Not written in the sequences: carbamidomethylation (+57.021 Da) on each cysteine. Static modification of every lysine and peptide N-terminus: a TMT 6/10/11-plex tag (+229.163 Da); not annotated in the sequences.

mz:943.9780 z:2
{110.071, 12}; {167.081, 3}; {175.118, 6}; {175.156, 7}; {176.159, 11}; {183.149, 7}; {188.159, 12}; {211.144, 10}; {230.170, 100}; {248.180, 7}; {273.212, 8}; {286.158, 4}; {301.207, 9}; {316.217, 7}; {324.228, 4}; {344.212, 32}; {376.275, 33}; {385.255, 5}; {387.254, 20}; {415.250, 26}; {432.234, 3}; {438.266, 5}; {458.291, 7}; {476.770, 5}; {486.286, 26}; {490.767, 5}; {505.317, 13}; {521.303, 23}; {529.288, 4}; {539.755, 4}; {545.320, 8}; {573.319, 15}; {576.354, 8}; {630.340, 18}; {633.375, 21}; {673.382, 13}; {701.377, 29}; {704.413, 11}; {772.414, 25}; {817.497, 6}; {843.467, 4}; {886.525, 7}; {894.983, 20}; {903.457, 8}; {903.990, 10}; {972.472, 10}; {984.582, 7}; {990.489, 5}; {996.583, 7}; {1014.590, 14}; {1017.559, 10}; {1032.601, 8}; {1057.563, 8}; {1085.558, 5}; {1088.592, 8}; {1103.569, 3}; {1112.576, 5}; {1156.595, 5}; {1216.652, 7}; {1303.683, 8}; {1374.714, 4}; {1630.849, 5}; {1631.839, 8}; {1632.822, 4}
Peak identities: tag ion 230.170, a1 316.217, b1 344.212, y1 376.275, a2 387.254, b2 415.250, a3 458.291, b3 486.286, y2 505.317, a4 545.320, b4 573.319, y3 576.354, b5 630.340, y4 633.375, a6 673.382, b6 701.377, y5 704.413, b7 772.414, y6 817.497, y7-H3PO4 886.525, precursor-H3PO4++ 894.983, b8 903.457, b9-H3PO4 972.472, y8-H3PO4 1017.559, b10-H3PO4 1085.558, y9-H3PO4 1088.592, b11-H3PO4 1156.595, y11-H3PO4 1216.652, y12-H3PO4 1303.683, y13-H3PO4 1374.714
Sequences that fit:
1) NAASGAAMS[Phospho]LAGAEK | almost certain
Mods: phosphorylation on S9
Calculated monoisotopic mass: 1885.9375 Da
Explained intensity: 68%
Cleavages seen: 14 of 14
Species: Homo sapiens
Measured neutral mass: 1885.941 Da
Cleavage: one end was not made by the enzyme
Order taken from the database: none

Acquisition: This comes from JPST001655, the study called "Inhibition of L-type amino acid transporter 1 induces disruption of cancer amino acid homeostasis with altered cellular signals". The sample derives from Homo sapiens. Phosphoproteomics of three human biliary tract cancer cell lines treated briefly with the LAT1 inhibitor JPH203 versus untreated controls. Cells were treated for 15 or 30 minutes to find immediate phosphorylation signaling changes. Experimental condition: material: biliary tract cancer cells; strain: KKU-213; time: 30 min; extract: Fe(III)-IMAC phosphopeptide enrichment. Proteolytic enzyme: trypsin. Spectrometer: Q Exactive.